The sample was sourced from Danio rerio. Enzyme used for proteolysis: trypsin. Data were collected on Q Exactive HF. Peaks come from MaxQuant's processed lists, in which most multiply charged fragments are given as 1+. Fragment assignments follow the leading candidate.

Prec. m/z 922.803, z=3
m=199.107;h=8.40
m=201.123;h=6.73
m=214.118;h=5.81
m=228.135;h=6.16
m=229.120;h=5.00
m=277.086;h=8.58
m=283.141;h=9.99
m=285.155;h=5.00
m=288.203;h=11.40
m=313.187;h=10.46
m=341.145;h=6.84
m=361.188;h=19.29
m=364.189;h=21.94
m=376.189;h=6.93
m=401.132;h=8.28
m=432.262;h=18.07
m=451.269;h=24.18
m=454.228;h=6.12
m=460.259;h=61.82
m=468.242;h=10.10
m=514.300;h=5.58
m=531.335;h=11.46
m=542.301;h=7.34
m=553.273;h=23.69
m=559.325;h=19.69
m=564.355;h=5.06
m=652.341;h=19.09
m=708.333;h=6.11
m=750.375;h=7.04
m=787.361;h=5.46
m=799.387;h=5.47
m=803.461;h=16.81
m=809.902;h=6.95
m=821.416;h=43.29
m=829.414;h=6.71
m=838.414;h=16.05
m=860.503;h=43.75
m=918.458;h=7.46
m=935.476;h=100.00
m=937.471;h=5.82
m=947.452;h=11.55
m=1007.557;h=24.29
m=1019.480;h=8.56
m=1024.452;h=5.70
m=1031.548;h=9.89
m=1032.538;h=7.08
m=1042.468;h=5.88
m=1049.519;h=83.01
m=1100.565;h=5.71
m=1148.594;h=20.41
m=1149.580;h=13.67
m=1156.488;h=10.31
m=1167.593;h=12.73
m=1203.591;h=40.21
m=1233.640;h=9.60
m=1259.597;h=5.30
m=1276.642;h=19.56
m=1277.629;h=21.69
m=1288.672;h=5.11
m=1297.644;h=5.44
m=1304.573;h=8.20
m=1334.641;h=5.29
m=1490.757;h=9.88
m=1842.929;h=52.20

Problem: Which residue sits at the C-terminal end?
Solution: Arginine (R)

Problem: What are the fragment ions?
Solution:
935.476 y7
1049.519 y8
821.416 b8
451.269 internal-LSHL
553.273 y4
1148.594 y9
1276.642 y10
652.341 y5
838.414 y6
468.242 y7^2
1031.548 b10
1490.757 b15
918.458 b9
809.902 b16^2
228.135 a3
708.333 b7
1100.565 b11-H2O
1259.597 y10-NH3
1334.641 b13
285.155 internal-GVQ

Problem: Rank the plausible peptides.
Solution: APSDLSHLPISN(+0.98)TGVQVNPWVYSQR
Confidence: 90%